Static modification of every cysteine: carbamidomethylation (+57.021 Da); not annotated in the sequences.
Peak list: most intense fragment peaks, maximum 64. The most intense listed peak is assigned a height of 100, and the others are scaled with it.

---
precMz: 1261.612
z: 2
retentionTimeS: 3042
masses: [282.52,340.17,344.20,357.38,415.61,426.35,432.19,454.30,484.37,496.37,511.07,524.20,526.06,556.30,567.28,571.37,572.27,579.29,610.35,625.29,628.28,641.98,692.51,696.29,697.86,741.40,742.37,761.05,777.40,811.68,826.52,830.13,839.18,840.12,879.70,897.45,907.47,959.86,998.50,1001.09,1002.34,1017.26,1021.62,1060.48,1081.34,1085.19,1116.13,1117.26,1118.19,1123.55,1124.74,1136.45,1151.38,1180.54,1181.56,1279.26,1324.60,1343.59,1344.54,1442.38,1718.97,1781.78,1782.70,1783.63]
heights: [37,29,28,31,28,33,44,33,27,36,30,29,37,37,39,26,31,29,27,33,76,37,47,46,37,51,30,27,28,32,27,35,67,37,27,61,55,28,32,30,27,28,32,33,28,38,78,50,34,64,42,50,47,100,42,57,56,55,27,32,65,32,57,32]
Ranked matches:
#1 ALGDDIGVPIEVYGPEATM(ox)TGICK (fairly confident, 90%)
Mods: oxidation on M19; Formula: C109H176N26O38S2; Calculated mass: 2521.2080 Da; Intensity explained: 27%; Bond coverage: 6 of 23; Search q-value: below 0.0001; Organism: Arabidopsis thaliana; Precursor neutral mass: 2521.209 Da; Stretches of unproven order: A1-V8, P9-V12, P15-E16, T18-K24
Peaks accounted for: b4-NH3 340.17 | b5-H2O 454.30 | b6-H2O 567.28 | b8 741.40 | b8 isotope 742.37 | y14-H2O^2+ 777.40 | y7 826.52 | y8 897.45 | y19-H2O^2+ 1017.26 | y10 1123.55 | y10 isotope 1124.74 | y11 1180.54 | y11 isotope 1181.56 | y12 1343.59 | y12 isotope 1344.54 | y16 1781.78

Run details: organism=Arabidopsis thaliana. The study asks how CLE45 peptide signalling through the receptor kinase BAM3 regulates its downstream effector MAKR5 in Arabidopsis vascular development. MAKR5-GFP was immunoprecipitated from wild-type or bam3-2 backgrounds after mock or CLE45 treatment in three experiments (roots, seedlings, VISUAL-assay cotyledons). Interactors and MAKR5 phosphorylation were analysed by LC-MS/MS. Sample details: treatment: CLE45 peptide; material: roots; dose: 20 nM; time: 3 h treatment; extract: anti-GFP immunoprecipitate, gel lane 15-250 kDa. Peptides were produced with trypsin as the protease. Tandem mass spectra were obtained on Orbitrap Fusion. Fragment m/z values are accurate only to about 0.5.